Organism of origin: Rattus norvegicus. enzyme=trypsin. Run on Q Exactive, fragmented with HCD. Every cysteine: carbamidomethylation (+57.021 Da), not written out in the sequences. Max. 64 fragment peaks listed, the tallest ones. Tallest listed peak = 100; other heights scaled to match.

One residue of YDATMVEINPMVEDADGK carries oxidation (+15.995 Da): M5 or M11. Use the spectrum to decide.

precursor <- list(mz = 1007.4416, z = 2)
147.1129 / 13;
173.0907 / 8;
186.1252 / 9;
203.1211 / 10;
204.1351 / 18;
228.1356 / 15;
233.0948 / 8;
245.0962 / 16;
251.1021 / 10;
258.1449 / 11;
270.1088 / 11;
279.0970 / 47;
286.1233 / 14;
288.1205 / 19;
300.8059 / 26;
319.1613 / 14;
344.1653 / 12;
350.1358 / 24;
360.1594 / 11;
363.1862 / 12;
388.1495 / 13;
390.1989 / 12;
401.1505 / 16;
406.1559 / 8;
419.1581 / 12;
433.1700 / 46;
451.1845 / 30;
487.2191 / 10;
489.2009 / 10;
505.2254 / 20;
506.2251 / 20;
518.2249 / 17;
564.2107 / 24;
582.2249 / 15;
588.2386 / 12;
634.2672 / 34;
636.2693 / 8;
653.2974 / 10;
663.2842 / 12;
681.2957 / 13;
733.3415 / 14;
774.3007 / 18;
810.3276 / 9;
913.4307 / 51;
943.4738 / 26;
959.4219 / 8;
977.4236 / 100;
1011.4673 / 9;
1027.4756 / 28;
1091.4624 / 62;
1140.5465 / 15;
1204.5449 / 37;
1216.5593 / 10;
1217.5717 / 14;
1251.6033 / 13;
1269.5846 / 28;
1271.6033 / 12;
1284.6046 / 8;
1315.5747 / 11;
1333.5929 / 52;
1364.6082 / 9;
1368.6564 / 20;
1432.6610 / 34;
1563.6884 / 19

The location is M11: YDATMVEINPM[+15.9949]VEDADGK. ion(s): y9 at 977.4236, y10 at 1091.4624 and y12 at 1333.5929 | fits: M11 | does not fit: M5.

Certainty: high, 99%
Peak annotations: 147.11 y1, 173.09 int AT, 186.13 y2-H2O, 204.14 y2, 228.14 int IN, 233.09 int TM, 245.10 int PM[+15.9949], 251.10 a2, 270.11 int DAT-H2O, 279.10 b2, 288.12 int DAT, 319.16 y3, 344.17 int PM[+15.9949]V, 350.14 b3, 360.16 int MVE, 390.20 y4, 419.16 int DATM, 433.17 b4-H2O, 451.18 b4, 487.22 y5-H2O, 505.23 y5, 564.21 b5-H2O, 582.22 b5, 634.27 y6, 653.30 a6, 663.28 b6-H2O, 681.30 b6, 733.34 y7, 810.33 b7, 913.43 y9-CH4SO, 959.42 y9-H2O, 977.42 y9, 1027.48 y10-CH4SO, 1091.46 y10, 1140.55 y11-CH4SO, 1204.54 y11, 1315.57 y12-H2O, 1333.59 y12, 1368.66 y13-CH4SO, 1432.66 y13, 1563.69 y14